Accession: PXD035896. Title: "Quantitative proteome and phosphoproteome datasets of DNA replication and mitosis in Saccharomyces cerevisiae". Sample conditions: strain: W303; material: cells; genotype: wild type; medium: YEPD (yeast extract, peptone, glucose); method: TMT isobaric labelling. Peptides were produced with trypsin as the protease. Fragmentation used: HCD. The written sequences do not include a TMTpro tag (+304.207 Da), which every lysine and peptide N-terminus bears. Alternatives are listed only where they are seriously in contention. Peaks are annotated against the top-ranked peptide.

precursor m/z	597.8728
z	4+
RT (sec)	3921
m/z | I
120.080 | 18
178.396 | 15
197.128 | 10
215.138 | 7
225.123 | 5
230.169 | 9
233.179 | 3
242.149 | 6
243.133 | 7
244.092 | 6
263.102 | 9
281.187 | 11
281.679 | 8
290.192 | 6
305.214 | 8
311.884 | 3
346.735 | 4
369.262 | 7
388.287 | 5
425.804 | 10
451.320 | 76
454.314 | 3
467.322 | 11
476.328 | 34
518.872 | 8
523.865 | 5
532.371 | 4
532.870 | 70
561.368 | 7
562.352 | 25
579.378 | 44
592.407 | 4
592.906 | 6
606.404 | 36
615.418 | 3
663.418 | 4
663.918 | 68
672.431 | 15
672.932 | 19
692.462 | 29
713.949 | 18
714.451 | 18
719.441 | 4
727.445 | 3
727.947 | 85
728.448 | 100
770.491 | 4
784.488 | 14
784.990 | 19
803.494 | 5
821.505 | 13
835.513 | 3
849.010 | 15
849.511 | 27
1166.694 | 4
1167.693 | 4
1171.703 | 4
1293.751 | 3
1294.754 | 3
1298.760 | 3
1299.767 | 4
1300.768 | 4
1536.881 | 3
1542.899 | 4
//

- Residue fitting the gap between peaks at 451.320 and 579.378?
  Measured gap 128.058 versus residue mass 128.059: a match to glutamine (Q).

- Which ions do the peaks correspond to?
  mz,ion
451.320,y1 +K
579.378,y2 +Q
290.192,y2++
692.462,y3 +L
346.735,y3++
821.505,y4 +E
369.262,b1++ +K
425.804,b2++ +L
476.328,b3++ +T
532.870,b4++ +L
606.404,b5++ +F
663.918,b6++ +D
727.947,b7++ +Q
784.488,b8++ +L
849.010,b9++ +E
561.368,y2-H2O
562.352,y2-NH3
281.679,y2-NH3++
803.494,y4-H2O
467.322,b3-H2O++
523.865,b4-H2O++
197.128,internal-LT-H2O
215.138,internal-LT
225.123,internal-LE-H2O
242.149,internal-QL
243.133,internal-LE
244.092,internal-DQ
263.102,internal-FD
120.080,Imm-F
305.214,whole tag
728.448,b7++ 13C
784.990,b8++ 13C
849.511,b9++ 13C

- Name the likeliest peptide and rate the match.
  KLTLFDQLELQK - confident, 99%

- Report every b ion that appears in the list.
  b1, b2, b3, b4, b5, b6, b7, b8 and b9.

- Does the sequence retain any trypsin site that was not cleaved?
  1 missed, following K1.

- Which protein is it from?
  MICOS complex subunit MIC19 (MIC19, P43594), residues 106 to 117.

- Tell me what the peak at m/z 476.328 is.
  The signal at m/z 476.328 corresponds to b3++, namely the first 3 residues (KLT), charge 2+.